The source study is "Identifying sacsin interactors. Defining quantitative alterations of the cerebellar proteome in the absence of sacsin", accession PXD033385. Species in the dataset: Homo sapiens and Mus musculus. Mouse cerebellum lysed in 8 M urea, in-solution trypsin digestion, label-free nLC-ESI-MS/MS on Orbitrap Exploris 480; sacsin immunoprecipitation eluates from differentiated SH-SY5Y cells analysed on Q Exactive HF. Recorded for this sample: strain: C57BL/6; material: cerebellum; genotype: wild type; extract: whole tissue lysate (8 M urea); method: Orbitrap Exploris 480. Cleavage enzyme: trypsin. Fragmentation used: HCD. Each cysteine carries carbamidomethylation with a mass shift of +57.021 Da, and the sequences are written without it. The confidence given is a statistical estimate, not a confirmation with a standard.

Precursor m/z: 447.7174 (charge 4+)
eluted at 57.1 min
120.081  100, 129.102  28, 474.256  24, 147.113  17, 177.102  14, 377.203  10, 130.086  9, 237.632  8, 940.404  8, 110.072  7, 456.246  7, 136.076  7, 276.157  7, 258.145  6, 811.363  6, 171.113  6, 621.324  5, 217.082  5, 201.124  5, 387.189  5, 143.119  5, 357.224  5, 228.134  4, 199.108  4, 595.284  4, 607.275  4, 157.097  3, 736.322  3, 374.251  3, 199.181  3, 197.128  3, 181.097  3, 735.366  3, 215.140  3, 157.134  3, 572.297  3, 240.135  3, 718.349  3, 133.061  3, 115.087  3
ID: GFKFDTDELNFPTEK (0.99)
Precursor mass error: -0.5 ppm | Bond coverage: 9 of 14 | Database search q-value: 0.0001 | Precursor neutral mass: 1786.840 Da
Peaks accounted for: {"imm F": 120.081, "y1-H2O": 129.102, "y4": 474.256, "y1": 147.113, "a2": 177.102, "y3": 377.203, "y1-NH3": 130.086, "y4(2+)": 237.632, "b8": 940.404, "y4-H2O": 456.246, "y2": 276.157, "y2-H2O": 258.145, "b7": 811.363, "internal-PT-CO": 171.113, "y5": 621.324, "internal-DT": 217.082, "internal-LN": 228.134, "internal-PT": 199.108, "b5": 595.284, "internal-PT-H2O": 181.097, "y6": 735.366}